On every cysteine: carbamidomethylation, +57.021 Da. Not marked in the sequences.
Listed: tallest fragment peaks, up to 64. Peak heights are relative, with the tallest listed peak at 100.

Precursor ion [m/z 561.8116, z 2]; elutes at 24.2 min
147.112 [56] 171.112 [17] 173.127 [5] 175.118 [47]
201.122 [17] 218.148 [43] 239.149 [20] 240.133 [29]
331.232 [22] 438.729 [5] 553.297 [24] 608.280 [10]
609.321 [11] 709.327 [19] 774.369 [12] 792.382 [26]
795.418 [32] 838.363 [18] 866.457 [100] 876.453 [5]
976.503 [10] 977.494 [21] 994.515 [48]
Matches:
1) KQASVYDIAK - 0.99
Elemental formula: C50H83N13O16 | Calculated mass: 1121.6081 Da | Explained intensity: 79% | Cleavages seen: 7 of 9 | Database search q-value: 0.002 | Observed mass: 1121.609 Da | Order not fixed by the main ion series: S4-V5, Y6-D7
Peak labels: y1 at 147.112 | y2-NH3 at 201.122 | y2 at 218.148 | b2-H2O at 239.149 | b2-NH3 at 240.133 | y3 at 331.232 | prec-NH3++ at 553.297 | y5 at 609.321 | b7-H2O at 774.369 | b7 at 792.382 | y7 at 795.418 | y8 at 866.457 | b9 at 976.503 | y9-NH3 at 977.494 | y9 at 994.515

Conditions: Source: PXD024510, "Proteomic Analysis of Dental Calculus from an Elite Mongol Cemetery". Sample conditions: organism: Homo sapiens; material: dental calculus (archaeological); extract: SP3 protein extraction, trypsin digest. enzyme=trypsin. Mass spectrometer: Q Exactive.